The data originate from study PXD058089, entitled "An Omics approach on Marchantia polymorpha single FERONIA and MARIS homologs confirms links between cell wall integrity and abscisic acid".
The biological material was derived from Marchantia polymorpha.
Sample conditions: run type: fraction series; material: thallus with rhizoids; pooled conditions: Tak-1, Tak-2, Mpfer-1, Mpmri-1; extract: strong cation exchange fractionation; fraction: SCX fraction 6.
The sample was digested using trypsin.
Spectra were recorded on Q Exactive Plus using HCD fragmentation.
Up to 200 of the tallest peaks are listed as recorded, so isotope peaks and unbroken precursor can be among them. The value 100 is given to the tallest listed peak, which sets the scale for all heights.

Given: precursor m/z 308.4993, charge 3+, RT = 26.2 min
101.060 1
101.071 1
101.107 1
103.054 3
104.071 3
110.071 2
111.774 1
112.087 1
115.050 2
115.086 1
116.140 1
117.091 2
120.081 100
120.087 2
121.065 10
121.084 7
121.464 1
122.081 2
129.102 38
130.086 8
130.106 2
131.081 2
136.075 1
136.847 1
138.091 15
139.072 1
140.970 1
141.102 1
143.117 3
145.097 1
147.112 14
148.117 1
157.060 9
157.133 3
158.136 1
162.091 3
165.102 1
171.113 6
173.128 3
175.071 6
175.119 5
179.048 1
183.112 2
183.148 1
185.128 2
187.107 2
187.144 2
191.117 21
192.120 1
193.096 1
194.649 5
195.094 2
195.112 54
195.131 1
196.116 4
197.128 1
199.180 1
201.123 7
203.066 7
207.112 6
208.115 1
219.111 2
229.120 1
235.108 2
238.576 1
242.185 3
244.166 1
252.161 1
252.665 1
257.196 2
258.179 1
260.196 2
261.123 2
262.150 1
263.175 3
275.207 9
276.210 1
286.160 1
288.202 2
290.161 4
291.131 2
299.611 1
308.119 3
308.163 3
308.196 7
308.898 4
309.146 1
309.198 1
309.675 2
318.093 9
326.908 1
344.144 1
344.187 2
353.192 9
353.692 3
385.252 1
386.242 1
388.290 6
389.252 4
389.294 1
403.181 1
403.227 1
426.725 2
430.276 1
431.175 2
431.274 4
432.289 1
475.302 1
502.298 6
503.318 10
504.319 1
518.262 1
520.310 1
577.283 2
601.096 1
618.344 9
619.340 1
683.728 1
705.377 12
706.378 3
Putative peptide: AFSDDLKK
Confidence in the match: confident, 99%
Modifications: none
Molecular formula: C41H66N10O14
Calculated monoisotopic mass: 922.4760 Da
Error: +0.1 ppm
Bond coverage: 7 of 7
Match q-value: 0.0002
Residues whose order the peaks leave open: none
Marked peaks: 147.112: y1; 275.207: y2; 388.290: y3; 194.649: y3++; 503.318: y4; 252.161: y4++; 618.344: y5; 705.377: y6; 353.192: y6++; 426.725: y7++; 219.111: b2; 129.102: y1-H2O; 130.086: y1-NH3; 257.196: y2-H2O; 258.179: y2-NH3; 344.187: y6-H2O++; 191.117: a2; 175.071: int. SD-CO; 201.123: int. DL-CO; 203.066: int. SD; 207.112: int. FS-CO; 229.120: int. DL; 235.108: int. FS; 242.185: int. LK; 318.093: int. SDD; 344.144: int. DDL; 431.175: int. SDDL; 101.107: immonium K; 120.081: immonium F; 121.084: immonium F iso1; 130.106: y1-H2O iso1; 148.117: y1 iso1; 192.120: a2 iso1; 208.115: int. FS-CO iso1; 276.210: y2 iso1; 353.692: y6++ iso1; 389.294: y3 iso1; 504.319: y4 iso1; 706.378: y6 iso1